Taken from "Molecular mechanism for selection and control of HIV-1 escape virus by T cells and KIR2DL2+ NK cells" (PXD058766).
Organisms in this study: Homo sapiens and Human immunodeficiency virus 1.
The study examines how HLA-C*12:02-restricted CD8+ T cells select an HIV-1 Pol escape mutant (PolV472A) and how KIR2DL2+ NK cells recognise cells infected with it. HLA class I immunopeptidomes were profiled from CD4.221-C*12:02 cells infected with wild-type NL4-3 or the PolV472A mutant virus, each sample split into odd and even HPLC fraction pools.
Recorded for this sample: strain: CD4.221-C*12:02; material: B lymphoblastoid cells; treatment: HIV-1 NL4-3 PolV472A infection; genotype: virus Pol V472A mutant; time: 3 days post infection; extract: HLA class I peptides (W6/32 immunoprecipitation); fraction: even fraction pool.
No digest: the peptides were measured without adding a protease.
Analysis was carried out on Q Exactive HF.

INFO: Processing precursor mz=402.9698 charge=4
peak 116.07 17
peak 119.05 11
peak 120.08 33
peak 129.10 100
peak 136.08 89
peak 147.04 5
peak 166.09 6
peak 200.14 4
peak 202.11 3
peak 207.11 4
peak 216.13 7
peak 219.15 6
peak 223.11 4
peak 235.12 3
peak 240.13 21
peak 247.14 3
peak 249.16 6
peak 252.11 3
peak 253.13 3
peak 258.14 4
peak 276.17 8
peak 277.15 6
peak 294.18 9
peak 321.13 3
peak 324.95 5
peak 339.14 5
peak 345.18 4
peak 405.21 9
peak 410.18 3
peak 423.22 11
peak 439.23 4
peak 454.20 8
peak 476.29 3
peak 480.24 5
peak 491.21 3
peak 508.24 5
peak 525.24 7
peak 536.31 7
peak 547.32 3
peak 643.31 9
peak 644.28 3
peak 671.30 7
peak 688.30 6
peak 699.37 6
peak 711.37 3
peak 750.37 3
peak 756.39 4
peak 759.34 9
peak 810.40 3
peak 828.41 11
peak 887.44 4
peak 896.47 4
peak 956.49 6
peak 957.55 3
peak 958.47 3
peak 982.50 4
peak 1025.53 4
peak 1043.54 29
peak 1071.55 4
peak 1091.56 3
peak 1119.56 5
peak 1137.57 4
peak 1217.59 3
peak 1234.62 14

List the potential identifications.
VFKYLAKAYASNHP
Match probability: 99%

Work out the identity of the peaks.
136.08 -> imm(Y), 120.08 -> imm(F), 116.07 -> y1+, 1234.62 -> y11+, 759.34 -> y7+, 454.20 -> y4+, 525.24 -> y5+, 688.30 -> y6+, 219.15 -> a2+, 339.14 -> int(SNH), 887.44 -> y8+, 1071.55 -> y10+, 439.23 -> int(FKY), 1217.59 -> y11-NH3+, 321.13 -> int(SNH-H2O), 247.14 -> b2+, 253.13 -> y2+, 410.18 -> int(ASNH), 476.29 -> int(KYLA), 235.12 -> y2-H2O+, 958.47 -> y9+
Likely interfering peptide: YSKEYIEKF (3+), giving 166.09 -> y1+, 294.18 -> y2+, 423.22 -> y3+, 508.24 -> b4+, 536.31 -> y4+, 671.30 -> b5+, 699.37 -> y5+, 828.41 -> y6+, 1043.54 -> y8+